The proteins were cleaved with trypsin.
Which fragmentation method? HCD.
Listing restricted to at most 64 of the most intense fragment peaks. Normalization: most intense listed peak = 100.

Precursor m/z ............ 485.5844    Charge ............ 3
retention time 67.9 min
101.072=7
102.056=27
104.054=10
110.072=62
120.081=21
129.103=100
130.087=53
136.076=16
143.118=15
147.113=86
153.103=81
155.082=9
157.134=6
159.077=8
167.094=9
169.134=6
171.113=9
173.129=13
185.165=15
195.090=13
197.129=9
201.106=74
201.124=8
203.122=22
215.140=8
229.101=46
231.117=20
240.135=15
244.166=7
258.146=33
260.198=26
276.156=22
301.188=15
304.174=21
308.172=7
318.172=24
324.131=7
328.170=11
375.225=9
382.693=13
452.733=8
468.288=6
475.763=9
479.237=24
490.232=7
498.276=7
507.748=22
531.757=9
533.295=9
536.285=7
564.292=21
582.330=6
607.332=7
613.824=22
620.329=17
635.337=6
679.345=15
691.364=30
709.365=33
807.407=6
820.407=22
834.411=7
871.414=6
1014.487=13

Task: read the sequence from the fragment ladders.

The precursor ion (m/z 485.5844, charge 3+) has a neutral mass of 1453.731 Da.

Here is the y series, read from the C-terminus and starting from water plus a proton (19.018):
y1 147.113: +128.095 = K
y2 276.156: +129.043 = E
y3 375.225: +99.069 = V
y5 533.295: +158.070 = a gap (could be A + S, or G + T, in either order)
y6 620.329: +87.034 = S
y7 691.364: +71.035 = A
y8 820.407: +129.043 = E
y10 1014.487: +194.080 = a gap (could be G + H, in either order)
How far from the last y ion to MH+? 440.25 = residues not identified by this step

Reading from the N-terminal end, the b series starts at a proton (1.007):
b2 229.101: +228.094 = a gap (could be D + L/I, or E + V, or M + P, or N + N, in either order)
b3 328.170: +99.069 = V
b5 498.276: +170.106 = a gap (could be A + V, or G + L/I, in either order)
b6 635.337: +137.061 = H

The complement of y 1014.487 lies 113.09 from b 328.170: L/I
The complement of y 1014.487 lies 57.02 from b 498.276: G

So far the sequence reads <228.094>VLGHEAS<158.070>VEK, with masses in place of the unread parts. Mass does not tell L from I, so L stands for either.

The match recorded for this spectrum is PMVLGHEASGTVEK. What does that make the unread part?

228.094 Da is PM, whose residues add up to 228.093.
158.070 Da is GT, whose residues add up to 158.069.
Peptide mass: 1453.724 Da (calculated).

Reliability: 0.99
Peaks accounted for: 129.10: y1-18, 147.11: y1, 201.11: a2, 110.07: immonium H, 130.09: y1-17, 229.10: b2, 258.15: y2-18, 691.36: y7, 102.06: immonium E, 479.24: y9^2, 318.17: b6^2, 820.41: y8, 203.12: internal-MV-28, 507.75: y10^2, 276.16: y2, 613.82: y12^2, 564.29: y11^2, 231.12: internal-MV, 620.33: y6, 143.12: internal-LG-28, 679.35: y13^2, 382.69: b7^2, 195.09: internal-GH, 173.13: internal-TV-28, 1014.49: y10, 328.17: b3, 104.05: immonium M, 531.76: b11-18^2, 167.09: internal-GH-28, 171.11: internal-LG, 375.23: y3, 533.30: y5, 201.12: internal-TV, 159.08: internal-AS, 324.13: internal-GHE, 308.17: internal-LGH, 498.28: b5, 635.34: b6